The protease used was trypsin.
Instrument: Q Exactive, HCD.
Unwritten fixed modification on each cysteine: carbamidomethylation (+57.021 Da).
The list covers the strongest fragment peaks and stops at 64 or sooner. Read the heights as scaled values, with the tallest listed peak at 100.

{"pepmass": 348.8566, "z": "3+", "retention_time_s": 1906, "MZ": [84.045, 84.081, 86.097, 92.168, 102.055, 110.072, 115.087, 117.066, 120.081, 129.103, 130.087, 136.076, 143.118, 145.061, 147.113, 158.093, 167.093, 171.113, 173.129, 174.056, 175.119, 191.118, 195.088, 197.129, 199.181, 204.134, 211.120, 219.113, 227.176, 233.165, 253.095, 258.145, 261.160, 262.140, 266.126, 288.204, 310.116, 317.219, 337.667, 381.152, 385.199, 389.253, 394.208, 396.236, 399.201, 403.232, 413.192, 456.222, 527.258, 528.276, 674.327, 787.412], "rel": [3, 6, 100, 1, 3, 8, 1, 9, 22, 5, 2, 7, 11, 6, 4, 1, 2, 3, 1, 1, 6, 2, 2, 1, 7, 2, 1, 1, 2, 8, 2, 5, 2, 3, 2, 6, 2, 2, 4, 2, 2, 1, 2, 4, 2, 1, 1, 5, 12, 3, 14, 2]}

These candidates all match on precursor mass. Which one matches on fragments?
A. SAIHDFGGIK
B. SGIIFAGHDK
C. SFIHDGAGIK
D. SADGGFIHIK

B, namely SGIIFAGHDK.

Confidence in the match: very high
Annotation: y1+ +K = 147.113; y2+ +D = 262.140; y3+ +H = 399.201; y4+ +G = 456.222; y5+ +A = 527.258; y6+ +F = 674.327; y6++ = 337.667; y7+ +I = 787.412; y7++ = 394.208; b2+ +SG = 145.061; b3+ +I = 258.145; y1-H2O+ = 129.103; y1-NH3+ = 130.087; a2+ = 117.066; int(GI-CO) = 143.118; int(GH-CO) = 167.093; int(GI) = 171.113; int(FA-CO) = 191.118; int(GH) = 195.088; int(II-CO) = 199.181; int(FA) = 219.113; int(II) = 227.176; int(IF-CO) = 233.165; int(HD) = 253.095; int(IF) = 261.160; int(AGH) = 266.126; int(GHD) = 310.116; int(AGHD) = 381.152; int(FAGH) = 413.192; imm K-NH3 = 84.081; imm L/I = 86.097; imm H = 110.072; imm F = 120.081